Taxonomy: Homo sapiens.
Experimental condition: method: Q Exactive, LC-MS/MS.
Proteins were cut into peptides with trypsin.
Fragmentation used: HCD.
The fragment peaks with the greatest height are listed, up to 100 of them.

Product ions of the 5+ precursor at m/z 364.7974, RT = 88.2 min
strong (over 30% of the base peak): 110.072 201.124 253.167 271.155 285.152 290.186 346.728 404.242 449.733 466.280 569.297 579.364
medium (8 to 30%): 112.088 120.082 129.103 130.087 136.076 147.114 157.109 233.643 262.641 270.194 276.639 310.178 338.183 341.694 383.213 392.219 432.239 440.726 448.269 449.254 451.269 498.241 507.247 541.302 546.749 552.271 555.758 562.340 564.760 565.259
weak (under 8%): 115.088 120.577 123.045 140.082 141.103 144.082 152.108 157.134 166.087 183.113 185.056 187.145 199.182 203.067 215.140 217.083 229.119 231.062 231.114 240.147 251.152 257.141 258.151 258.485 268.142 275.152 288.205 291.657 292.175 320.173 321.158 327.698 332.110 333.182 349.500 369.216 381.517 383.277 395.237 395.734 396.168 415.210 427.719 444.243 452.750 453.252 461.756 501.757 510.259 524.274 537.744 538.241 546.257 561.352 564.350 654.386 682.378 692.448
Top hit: RQFHLTDDDLLRYK, confident
Mods: none
Elemental formula: C81H126N24O24
Monoisotopic mass: 1818.9377 Da
Protein: 1,4-alpha-glucan-branching enzyme (GBE1, Q04446)
Residues: 565-578
Residues whose order the peaks leave open: R1-F3
Labelled peaks:
mz,ion
147.114,y1
310.178,y2
466.280,y3
233.643,y3 2+
579.364,y4
290.186,y4 2+
692.448,y5
346.728,y5 2+
404.242,y6 2+
461.756,y7 2+
432.239,b3
569.297,b4
285.152,b4 2+
682.378,b5
341.694,b5 2+
392.219,b6 2+
449.733,b7 2+
507.247,b8 2+
564.760,b9 2+
129.103,y1-H2O
130.087,y1-NH3
448.269,y3-H2O
449.254,y3-NH3
561.352,y4-H2O
562.340,y4-NH3
395.237,y6-H2O 2+
452.750,y7-H2O 2+
510.259,y8-H2O 2+
268.142,b2-NH3
415.210,b3-NH3
552.271,b4-NH3
276.639,b4-NH3 2+
333.182,b5-NH3 2+
383.213,b6-H2O 2+
440.726,b7-H2O 2+
498.241,b8-H2O 2+
555.758,b9-H2O 2+
541.302,a4
654.386,a5
187.145,int(LT-CO)
201.124,int(DL-CO)
203.067,int(DD-CO)
215.140,int(LT)
217.083,int(TD)
229.119,int(DL)
231.062,int(DD)
251.152,int(HL)
270.194,int(LR)
320.173,int(RY)
332.110,int(TDD)
383.277,int(LLR)
110.072,imm(H)
112.088,imm(R-NH3)
120.082,imm(F)
136.076,imm(Y)
453.252,y7-H2O 2+ isotope
565.259,b9 2+ isotope